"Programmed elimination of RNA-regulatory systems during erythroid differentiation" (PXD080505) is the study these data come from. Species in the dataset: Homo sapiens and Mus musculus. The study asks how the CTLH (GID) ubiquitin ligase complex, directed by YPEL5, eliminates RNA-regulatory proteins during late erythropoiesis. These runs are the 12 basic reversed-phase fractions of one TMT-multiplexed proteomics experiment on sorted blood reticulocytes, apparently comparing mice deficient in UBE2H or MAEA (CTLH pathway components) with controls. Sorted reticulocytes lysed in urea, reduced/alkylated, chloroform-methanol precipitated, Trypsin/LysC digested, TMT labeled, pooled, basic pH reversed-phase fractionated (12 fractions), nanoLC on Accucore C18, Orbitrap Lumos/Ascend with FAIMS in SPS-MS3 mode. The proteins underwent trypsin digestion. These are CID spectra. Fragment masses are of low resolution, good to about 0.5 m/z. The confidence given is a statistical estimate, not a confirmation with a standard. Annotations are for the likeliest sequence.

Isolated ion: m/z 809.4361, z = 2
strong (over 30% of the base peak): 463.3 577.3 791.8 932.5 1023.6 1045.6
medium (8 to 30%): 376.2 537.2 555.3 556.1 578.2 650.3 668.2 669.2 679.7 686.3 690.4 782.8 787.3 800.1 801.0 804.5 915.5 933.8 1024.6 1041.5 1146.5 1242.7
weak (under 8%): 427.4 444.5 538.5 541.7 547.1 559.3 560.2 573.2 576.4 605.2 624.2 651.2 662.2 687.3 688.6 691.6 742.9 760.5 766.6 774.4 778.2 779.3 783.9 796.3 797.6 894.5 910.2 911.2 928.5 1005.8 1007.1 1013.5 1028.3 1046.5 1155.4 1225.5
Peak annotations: y1 +K(+229.16) = 376.2; y2 +S = 463.3; y3 +N = 577.3; y4 +I = 690.4; y5 +N = 804.5; y6 +Q = 932.5; y7 +L = 1045.6; y8 +T = 1146.5; b5 = 573.2; b6 +L = 686.3; b8 +QN = 928.5; b9 +I = 1041.5; y3-18 = 559.3; y6-17 = 915.5; b5-18 = 555.3; b6-18 = 668.2; b7-18 = 796.3; b11-17 = 1225.5; a9 = 1013.5; y9-18 or b11 = 1242.7; y3 isotope = 578.2; b6 isotope = 687.3; y4 isotope = 691.6; y7 isotope = 1046.5
Proposed peptides:
1. EIDNTLQNINSK(+229.16) | 0.99
PTMs: a TMT 6/10/11-plex tag on K12; Molecular formula: C65[13C]4H117N18[15N]O25; Theoretical neutral mass: 1616.8573 Da; Mass error: +0.2 ppm; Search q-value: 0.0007; Organism: Mus musculus; Observed mass: 1616.858 Da; Residues the ladder does not order: E1-N4